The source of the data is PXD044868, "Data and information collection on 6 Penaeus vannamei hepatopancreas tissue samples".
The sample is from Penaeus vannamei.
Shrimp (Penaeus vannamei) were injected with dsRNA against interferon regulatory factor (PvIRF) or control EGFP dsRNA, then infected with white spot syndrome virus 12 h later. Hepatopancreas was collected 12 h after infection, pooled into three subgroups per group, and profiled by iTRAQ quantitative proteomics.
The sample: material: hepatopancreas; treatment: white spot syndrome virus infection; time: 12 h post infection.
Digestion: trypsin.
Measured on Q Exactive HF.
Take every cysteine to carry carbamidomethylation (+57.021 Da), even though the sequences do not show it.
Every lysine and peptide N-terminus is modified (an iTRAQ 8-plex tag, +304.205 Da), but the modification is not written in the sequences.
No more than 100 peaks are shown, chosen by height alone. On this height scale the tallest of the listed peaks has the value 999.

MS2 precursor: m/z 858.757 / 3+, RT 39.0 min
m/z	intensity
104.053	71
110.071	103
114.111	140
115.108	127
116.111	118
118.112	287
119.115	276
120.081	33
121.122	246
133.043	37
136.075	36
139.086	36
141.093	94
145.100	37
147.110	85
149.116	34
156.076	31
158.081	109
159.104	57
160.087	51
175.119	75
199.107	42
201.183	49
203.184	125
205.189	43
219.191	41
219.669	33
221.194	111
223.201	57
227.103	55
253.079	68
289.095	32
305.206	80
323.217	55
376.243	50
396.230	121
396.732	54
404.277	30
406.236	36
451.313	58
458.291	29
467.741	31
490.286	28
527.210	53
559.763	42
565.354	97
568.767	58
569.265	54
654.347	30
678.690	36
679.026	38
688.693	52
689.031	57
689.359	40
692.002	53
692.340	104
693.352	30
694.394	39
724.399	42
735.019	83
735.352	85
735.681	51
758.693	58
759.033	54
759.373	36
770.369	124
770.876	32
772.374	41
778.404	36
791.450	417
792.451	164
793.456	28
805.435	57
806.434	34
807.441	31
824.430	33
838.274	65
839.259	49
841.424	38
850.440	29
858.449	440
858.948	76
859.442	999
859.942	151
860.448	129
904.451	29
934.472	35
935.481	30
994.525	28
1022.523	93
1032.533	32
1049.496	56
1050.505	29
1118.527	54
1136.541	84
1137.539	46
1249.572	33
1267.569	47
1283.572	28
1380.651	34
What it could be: {"GQSDIEDSM[+15.9949]ICAGVPEGGK": "almost certain"}
Molecular formula: C92[13C]14H176N28[15N]2O39S2
Calculated mass: 2573.2563 Da
Share of listed intensity explained: 36%
Cleavages seen: 11 of 18
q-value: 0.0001
Specificity: one end was not made by the enzyme
Stretches of unproven order: G1-Q2, S3-D4, I10-V14
What each peak is: 451.313 (y(1)); 565.354 (y(3)); 694.394 (y(4)); 791.450 (y(5)); 396.230 (y(5)(2+)); 490.286 (b(2)); 692.340 (b(4)); 805.435 (b(5)); 934.472 (b(6)); 1049.496 (b(7)); 1136.541 (b(8)); 1283.572 (b(9)); 1118.527 (b(8)-18); 289.095 (int. CAG); 104.053 (imm. M); 133.043 (imm. C(cam)); 114.111 (reporter ion); 115.108 (reporter ion); 116.111 (reporter ion); 118.112 (reporter ion); 119.115 (reporter ion); 121.122 (reporter ion); 396.732 (y(5)(2+) isotope); 792.451 (y(5) isotope); 793.456 (y(5) 2nd isotope); 806.434 (b(5) isotope); 807.441 (b(5) 2nd isotope); 935.481 (b(6) isotope); 1050.505 (b(7) isotope); 1137.539 (b(8) isotope)